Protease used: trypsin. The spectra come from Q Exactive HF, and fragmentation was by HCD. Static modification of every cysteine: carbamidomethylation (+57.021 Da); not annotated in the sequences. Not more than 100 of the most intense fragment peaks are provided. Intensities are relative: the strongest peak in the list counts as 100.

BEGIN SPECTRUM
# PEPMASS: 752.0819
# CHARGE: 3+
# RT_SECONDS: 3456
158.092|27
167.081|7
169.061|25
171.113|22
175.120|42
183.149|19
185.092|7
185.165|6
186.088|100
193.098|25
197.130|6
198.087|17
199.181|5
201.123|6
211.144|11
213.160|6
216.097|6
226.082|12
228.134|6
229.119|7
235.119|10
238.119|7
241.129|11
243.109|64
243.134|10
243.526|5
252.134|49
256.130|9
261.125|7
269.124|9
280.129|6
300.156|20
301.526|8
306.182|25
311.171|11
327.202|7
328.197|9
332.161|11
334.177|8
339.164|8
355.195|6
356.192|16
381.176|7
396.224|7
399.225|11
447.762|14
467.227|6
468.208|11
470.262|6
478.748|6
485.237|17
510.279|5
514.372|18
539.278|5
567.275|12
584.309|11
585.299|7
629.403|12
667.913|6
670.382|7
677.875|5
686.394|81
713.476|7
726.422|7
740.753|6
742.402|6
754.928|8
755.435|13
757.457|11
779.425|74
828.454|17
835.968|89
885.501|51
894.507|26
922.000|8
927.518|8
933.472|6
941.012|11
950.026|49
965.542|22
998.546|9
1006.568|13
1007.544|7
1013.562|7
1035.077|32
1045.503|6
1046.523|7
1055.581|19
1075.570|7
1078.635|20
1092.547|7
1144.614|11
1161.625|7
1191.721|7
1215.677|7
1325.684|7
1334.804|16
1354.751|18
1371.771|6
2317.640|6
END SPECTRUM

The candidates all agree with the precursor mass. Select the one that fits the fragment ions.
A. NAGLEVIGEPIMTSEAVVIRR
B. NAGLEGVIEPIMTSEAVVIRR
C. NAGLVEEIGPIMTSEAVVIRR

Answer: A

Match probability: 0.99
Fragment annotation: 186.088: b2+; 835.968: y15++; 686.394: y12++; 779.425: y14++; 243.109: b3+; 885.501: y16++; 950.026: y17++; 175.120: y1+; 1035.077: y19++; 158.092: a2+; 169.061: b2-NH3+; 171.113: internal-GL; 300.156: internal-GLE; 183.149: internal-PI-CO; 1354.751: y12-NH3+; 485.237: b5+; 356.192: b4+; 1006.568: y18++; 567.275: b6-NH3+; 226.082: b3-NH3+; 584.309: b6+; 1144.614: y10-NH3+; 468.208: b5-NH3+; 941.012: y17-H2O++; 211.144: internal-PI; 399.225: internal-GLEV; 243.134: internal-LE; 328.197: a4+; 339.164: b4-NH3+; 229.119: internal-EV; 713.476: y6+; 1325.684: b13+; 1075.570: b11-H2O+; 185.165: internal-VI-CO; 1371.771: y12+; 213.160: internal-VI; 742.402: y13-NH3++; 201.123: internal-EV-CO; 467.227: b5-H2O+; 677.875: y12-NH3++